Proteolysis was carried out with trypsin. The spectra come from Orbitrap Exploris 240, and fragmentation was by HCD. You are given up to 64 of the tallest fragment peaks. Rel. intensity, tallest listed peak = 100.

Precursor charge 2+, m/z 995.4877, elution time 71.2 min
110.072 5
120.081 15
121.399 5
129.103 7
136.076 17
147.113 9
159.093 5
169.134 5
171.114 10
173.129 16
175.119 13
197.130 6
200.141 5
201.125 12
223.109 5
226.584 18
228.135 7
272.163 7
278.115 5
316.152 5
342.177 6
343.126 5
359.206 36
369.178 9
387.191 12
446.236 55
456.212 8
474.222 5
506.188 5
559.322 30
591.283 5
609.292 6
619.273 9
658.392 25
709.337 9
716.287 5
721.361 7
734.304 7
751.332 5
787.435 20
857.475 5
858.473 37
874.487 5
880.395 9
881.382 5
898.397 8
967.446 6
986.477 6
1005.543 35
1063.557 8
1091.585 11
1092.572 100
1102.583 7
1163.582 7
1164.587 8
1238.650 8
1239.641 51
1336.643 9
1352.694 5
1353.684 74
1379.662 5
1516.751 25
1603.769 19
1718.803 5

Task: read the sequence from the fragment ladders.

From precursor m/z 995.4877 and charge 2+, the neutral mass comes to 1988.961 Da.

In the y series, reading runs from the C-terminus and begins at water plus a proton (19.018):
y1 175.119: +156.101 = R
y3 359.206: +184.087 = tentatively P + S, order unknown
y4 446.236: +87.030 = S
y5 559.322: +113.086 = L/I
y6 658.392: +99.070 = V
y7 787.435: +129.043 = perhaps E
y8 858.473: +71.038 = A
y9 1005.543: +147.070 = F
y10 1092.572: +87.029 = S
y11 1239.641: +147.069 = F
y12 1353.684: +114.043 = N
y13 1516.751: +163.067 = Y
y14 1603.769: +87.018 = S
y15 1718.803: +115.034 = D
Gap between the last y ion and the whole peptide (MH+): 271.17 = residues not identified by this step

In the b series, reading runs from the N-terminus and begins at a proton (1.007):
b2 171.114: +170.107 = tentatively A + V, or G + L/I, order unknown
b3 272.163: +101.049 = T
b4 387.191: +115.028 = D
b5 474.222: +87.031 = S
b7 751.332: +277.110 = tentatively N + Y, order unknown
b8 898.397: +147.065 = F

What the steps support is [170.107]TDSYNFSFA[129.043]VLS[184.087]R; they leave the rest open. L stands for leucine or isoleucine, which have the same mass.

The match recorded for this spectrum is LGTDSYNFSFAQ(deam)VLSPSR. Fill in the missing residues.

The gap of 170.107 is LG, calculated 170.106.
The gap of 129.043 is Q(deam), calculated 129.043.
The gap of 184.087 is PS, calculated 184.085.
Calculated mass 1988.948 Da; observed 1988.961 Da.

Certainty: 0.99
Marked peaks: Imm-F at 120.081; Imm-Y at 136.076; b2 at 171.114; internal LS-CO at 173.129; y1 at 175.119; internal LS at 201.125; b3 at 272.163; internal YN at 278.115; y3-NH3 at 342.177; y3 at 359.206; b4-H2O at 369.178; b4 at 387.191; y4 at 446.236; b5-H2O at 456.212; b5 at 474.222; y5 at 559.322; b6-H2O at 619.273; y6 at 658.392; b7-NH3 at 734.304; b7 at 751.332; y7 at 787.435; y8 at 858.473; b8-H2O at 880.395; b8-NH3 at 881.382; b8 at 898.397; precursor-H2O²⁺ at 986.477; y9 at 1005.543; y10 at 1092.572; y11 at 1239.641; y12 at 1353.684; y13 at 1516.751; y14 at 1603.769; y15 at 1718.803